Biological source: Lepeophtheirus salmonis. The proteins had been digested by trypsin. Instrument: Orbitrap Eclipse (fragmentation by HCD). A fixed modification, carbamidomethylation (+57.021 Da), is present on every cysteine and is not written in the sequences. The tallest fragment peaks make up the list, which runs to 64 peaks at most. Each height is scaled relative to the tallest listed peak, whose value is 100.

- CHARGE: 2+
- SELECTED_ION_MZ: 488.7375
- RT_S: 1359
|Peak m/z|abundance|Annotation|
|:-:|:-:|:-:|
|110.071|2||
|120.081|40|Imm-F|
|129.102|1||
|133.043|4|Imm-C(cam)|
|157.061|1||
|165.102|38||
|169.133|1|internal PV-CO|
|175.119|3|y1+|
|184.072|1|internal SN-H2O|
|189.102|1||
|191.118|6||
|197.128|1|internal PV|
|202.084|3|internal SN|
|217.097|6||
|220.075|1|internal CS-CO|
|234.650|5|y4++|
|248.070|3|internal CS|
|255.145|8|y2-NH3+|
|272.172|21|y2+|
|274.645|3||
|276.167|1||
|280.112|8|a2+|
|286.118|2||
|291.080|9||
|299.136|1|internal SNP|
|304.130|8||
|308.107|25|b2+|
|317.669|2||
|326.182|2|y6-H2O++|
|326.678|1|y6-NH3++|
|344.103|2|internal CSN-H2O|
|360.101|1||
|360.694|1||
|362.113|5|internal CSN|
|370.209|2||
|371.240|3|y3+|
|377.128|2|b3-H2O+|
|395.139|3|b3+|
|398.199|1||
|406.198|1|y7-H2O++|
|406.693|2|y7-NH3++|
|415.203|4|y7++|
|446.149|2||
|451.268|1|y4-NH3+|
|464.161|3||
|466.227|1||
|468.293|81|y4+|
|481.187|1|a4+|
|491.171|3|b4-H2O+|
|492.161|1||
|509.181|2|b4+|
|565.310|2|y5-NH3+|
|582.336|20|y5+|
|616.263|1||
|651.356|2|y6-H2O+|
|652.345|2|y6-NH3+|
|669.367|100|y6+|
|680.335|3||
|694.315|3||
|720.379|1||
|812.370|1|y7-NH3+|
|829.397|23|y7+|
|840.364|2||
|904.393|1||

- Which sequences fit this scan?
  {"FCSNPVPR": "secure, 99%"}

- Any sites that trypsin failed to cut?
  No missed cleavages.

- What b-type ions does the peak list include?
  b2, b3 and b4.